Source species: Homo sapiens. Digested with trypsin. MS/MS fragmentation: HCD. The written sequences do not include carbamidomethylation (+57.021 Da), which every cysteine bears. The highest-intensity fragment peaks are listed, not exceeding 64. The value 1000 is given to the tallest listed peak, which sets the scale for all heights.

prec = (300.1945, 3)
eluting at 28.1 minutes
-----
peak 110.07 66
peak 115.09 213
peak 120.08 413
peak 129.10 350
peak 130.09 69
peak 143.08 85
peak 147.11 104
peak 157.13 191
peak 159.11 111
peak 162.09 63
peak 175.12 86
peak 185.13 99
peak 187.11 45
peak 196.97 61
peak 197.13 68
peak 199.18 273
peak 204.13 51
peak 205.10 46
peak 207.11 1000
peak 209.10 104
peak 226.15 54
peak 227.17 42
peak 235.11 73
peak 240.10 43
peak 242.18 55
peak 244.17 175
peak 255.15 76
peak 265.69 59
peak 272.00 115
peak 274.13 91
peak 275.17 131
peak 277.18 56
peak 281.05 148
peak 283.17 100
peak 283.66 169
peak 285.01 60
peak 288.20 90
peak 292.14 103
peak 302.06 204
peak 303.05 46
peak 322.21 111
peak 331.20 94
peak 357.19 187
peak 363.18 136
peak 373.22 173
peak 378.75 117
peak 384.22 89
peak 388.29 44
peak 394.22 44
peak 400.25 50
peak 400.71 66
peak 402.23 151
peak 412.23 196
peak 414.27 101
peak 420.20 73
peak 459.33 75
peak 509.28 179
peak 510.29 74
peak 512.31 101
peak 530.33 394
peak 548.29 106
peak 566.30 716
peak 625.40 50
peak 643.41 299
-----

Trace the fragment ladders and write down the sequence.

The precursor ion at m/z 300.1945 carries charge 3+, so its neutral mass is 897.562 Da.

y ladder from the C-terminus, baseline water + proton = 19.018:
y1 147.11: +128.09 = K
y2 244.17: +97.06 = P
y3 331.20: +87.03 = S
y4 402.23: +71.03 = A
y5 530.33: +128.10 = K
y6 643.41: +113.08 = L/I
Subtracting the last y ion from MH+: 255.16 = a gap, perhaps R + V

From these steps alone: <255.16>LKASPK. L stands for leucine or isoleucine, which have the same mass.

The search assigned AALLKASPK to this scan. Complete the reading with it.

255.16 Da is AAL, whose residues add up to 255.158.
The whole peptide comes to 897.565 Da, against 897.562 measured.

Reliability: confident
Matched peaks: 530.33 y5 | 129.10 y1-H2O | 643.41 y6 | 115.09 a2 | 244.17 y2 | 402.23 y4 | 378.75 y7 2+ | 322.21 y6 2+ | 147.11 y1 | 512.31 y5-H2O | 414.27 y8 2+ | 331.20 y3 | 384.22 y4-H2O | 143.08 b2 | 130.09 y1-NH3 | 226.15 y2-H2O | 625.40 y6-H2O | 400.25 internal LKAS
Probable second peptide in the scan: VSFGPHAGK, charge 3, m/z 300.49; its peaks: 187.11 b2 | 204.13 y2 | 275.17 y3 | 412.23 y4 | 509.28 y5 | 566.30 y6